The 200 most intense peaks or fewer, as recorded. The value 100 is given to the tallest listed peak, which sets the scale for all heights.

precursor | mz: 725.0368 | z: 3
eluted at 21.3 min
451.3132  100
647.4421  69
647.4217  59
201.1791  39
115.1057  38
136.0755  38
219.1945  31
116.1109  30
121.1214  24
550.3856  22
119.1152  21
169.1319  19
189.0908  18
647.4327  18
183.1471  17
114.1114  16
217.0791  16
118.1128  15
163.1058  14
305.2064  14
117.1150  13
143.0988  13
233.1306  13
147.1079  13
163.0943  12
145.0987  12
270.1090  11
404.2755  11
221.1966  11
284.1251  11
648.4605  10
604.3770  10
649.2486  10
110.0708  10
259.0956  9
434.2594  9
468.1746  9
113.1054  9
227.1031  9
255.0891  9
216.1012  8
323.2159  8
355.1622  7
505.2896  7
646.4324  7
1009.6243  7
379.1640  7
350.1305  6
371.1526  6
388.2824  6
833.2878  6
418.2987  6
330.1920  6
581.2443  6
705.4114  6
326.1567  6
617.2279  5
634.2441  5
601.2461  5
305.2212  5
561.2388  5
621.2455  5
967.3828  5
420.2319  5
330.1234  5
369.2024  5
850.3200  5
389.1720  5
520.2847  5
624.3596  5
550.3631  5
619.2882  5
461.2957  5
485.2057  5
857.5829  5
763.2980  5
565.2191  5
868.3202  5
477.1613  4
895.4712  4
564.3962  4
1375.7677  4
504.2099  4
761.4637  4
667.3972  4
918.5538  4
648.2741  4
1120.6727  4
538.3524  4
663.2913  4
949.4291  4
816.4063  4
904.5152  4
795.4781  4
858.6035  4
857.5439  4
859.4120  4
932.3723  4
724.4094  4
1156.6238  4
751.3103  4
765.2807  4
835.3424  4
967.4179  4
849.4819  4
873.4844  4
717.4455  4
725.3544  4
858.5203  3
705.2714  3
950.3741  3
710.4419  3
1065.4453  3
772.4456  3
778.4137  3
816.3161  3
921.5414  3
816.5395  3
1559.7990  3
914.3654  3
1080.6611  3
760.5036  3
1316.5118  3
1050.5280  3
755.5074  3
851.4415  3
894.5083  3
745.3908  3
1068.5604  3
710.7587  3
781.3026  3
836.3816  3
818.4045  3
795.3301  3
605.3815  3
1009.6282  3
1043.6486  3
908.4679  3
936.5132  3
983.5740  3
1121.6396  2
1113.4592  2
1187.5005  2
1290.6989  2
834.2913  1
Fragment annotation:
| m/z | ion |
|---|---|
| 451.31 | y1 |
| 550.39 | y2 |
| 647.44 | y3 |
| 760.50 | y4 |
| 857.58 | y5 |
| 1043.65 | y7 |
| 217.08 | b2 |
| 389.17 | b4 |
| 781.30 | b7 |
| 868.32 | b8 |
| 967.38 | b9 |
| 1187.50 | b11 |
| 1316.51 | b12 |
| 1375.77 | y10-NH3 |
| 270.11 | b3-H2O |
| 371.15 | b4-H2O |
| 485.21 | b5-H2O |
| 648.27 | b6-H2O |
| 649.25 | b6-NH3 |
| 763.30 | b7-H2O |
| 850.32 | b8-H2O |
| 950.37 | b9-NH3 |
| 350.13 | internal YGE |
| 136.08 | imm Y |
| 113.11 | reporter ion |
| 114.11 | reporter ion |
| 115.11 | reporter ion |
| 116.11 | reporter ion |
| 117.12 | reporter ion |
| 118.11 | reporter ion |
| 119.12 | reporter ion |
| 121.12 | reporter ion |
Interpretation: SEATNYDSVYGEPIPVK[+304.2054] - 0.99
Modified residues: an iTRAQ 8-plex tag on K17; Molecular formula: C90[13C]7H149N22[15N]O33; Theoretical neutral mass: 2172.0893 Da; Precursor mass error: -0.4 ppm; Matched intensity: 40%; Cleavages seen: 12 of 16; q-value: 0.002; Measured neutral mass: 2172.089 Da

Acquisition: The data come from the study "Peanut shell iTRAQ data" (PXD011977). The origin of the sample is Arachis hypogaea. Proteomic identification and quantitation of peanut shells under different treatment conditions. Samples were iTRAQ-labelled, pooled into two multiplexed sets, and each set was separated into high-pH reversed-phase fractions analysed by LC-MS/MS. Enzyme: trypsin. MS/MS acquired on TripleTOF 5600.